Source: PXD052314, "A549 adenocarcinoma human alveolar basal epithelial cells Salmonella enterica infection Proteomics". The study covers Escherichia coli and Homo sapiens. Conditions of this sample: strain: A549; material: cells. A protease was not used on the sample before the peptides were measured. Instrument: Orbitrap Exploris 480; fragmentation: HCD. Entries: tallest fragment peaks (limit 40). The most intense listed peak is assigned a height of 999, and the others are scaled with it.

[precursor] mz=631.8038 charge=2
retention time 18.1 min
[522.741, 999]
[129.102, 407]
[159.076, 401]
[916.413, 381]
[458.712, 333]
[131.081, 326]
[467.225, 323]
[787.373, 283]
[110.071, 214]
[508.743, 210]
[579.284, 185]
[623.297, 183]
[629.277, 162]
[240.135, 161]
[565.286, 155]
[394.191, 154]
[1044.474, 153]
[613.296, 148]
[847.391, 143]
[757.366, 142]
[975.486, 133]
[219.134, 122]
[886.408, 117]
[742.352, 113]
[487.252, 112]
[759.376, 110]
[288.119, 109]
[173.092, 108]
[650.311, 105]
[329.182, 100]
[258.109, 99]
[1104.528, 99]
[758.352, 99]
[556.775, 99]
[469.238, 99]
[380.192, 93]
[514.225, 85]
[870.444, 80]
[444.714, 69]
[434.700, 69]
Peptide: SAEKAYHEQLS
Match probability: 99%
Molecular formula: C54H83N15O20
Calculated mass: 1261.5939 Da
Matched intensity: 69%
Bond coverage: 9 of 10
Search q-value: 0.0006
Residues the ladder does not order: S1-A2
Marked peaks: H immonium 110.071, a2 131.081, b2 159.076, y2 219.134, int EQ 258.109, b3 288.119, y3-H2O 329.182, b7++ 394.191, b8++ 458.712, b5-H2O 469.238, b5 487.252, b9-NH3++ 514.225, b9++ 522.741, b10++ 579.284, y5 613.296, p-NH3++ 623.297, b6 650.311, y6-H2O 758.352, a7 759.376, b7 787.373, y7 847.391, b8 916.413, y8 975.486, b9 1044.474, y9 1104.528